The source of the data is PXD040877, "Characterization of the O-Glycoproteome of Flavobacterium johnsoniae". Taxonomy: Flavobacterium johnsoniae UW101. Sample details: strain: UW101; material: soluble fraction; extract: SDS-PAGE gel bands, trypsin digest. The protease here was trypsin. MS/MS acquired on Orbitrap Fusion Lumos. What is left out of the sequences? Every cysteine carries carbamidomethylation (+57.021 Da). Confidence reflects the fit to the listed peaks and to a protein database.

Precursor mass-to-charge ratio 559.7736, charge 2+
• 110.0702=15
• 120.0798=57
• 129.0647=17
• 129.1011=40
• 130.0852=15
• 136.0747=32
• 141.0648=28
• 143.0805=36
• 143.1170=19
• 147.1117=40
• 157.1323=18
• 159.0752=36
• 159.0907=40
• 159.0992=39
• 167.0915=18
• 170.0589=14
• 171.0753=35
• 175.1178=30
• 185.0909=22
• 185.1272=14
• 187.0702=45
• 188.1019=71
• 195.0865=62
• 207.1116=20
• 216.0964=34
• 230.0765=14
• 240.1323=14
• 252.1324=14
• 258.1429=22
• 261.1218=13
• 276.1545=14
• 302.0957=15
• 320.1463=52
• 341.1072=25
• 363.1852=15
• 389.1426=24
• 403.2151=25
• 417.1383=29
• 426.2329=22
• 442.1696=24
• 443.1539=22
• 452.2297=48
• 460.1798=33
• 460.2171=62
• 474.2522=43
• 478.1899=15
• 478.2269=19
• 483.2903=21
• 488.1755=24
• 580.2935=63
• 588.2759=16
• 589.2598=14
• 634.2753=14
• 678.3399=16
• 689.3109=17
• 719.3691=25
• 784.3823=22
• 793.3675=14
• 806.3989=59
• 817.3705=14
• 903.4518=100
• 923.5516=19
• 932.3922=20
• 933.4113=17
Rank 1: NTPSIQW(ox)EK
Confidence in the match: strong, 90%
Elemental formula: C49H75N13O17
Theoretical neutral mass: 1117.5404 Da
Backbone bonds with an ion: 6 of 8
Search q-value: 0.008
From protein: PgPepO oligopeptidase peptidase family M13 (Fjoh_0959, A5FLC8)
Residues: 276-284
Protein's organism: Flavobacterium johnsoniae
Precursor neutral mass: 1117.533 Da
Stretches of unproven order: N1-T2, I5-Q6
Marked peaks: 129.1011 [y1-H2O], 130.0852 [y1-NH3], 147.1117 [y1], 159.0907 [immonium W], 188.1019 [a2], 216.0964 [b2], 258.1429 [y2-H2O], 276.1545 [y2], 426.2329 [PSIQ internal], 442.1696 [QW(ox)E-H2O internal], 452.2297 [y7²⁺], 460.1798 [QW(ox)E internal], 460.2171 [y3-H2O], 478.2269 [y3], 588.2759 [y4-H2O], 589.2598 [y4-NH3], 719.3691 [y5], 806.3989 [y6], 903.4518 [y7]